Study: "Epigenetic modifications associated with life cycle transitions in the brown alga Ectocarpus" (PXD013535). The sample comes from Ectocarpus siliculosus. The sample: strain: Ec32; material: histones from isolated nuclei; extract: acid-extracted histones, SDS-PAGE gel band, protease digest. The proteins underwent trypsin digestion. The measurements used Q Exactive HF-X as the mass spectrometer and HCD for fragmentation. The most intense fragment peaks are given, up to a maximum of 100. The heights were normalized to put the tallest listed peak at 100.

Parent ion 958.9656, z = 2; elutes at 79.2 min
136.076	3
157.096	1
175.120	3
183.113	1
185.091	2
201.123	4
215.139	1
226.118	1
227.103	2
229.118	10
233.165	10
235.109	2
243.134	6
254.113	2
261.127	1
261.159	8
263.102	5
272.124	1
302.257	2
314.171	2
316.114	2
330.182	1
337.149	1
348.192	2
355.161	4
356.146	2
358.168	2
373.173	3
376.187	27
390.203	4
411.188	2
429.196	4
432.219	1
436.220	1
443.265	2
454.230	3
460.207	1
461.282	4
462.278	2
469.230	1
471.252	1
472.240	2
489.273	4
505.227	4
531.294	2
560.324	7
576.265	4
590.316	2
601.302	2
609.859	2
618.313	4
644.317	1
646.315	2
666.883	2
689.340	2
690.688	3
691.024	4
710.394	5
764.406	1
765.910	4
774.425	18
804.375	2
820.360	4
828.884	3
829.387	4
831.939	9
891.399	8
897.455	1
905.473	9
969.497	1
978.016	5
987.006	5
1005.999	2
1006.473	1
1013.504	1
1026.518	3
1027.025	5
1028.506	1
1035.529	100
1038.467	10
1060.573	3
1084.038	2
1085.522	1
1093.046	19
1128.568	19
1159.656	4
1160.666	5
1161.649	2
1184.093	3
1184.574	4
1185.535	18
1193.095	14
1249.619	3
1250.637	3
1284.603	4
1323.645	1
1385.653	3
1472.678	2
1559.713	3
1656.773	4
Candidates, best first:
  IFPSSTVFFAC[+71.0371]DVQER (75%)
  other (25%)
Assignments: y_1 at 175.12, a_2 at 233.17, b_2 at 261.16, y_3 at 432.22, y_4 at 531.29, y_5 at 646.32, y_6 at 820.36, y_14^2+ at 828.88, y_14^2+ iso1 at 829.39, y_7 at 891.40, b_9 at 1026.52, y_8 at 1038.47, y_9 at 1185.54, y_10 at 1284.60, y_11 at 1385.65, y_12 at 1472.68, y_13 at 1559.71, y_14 at 1656.77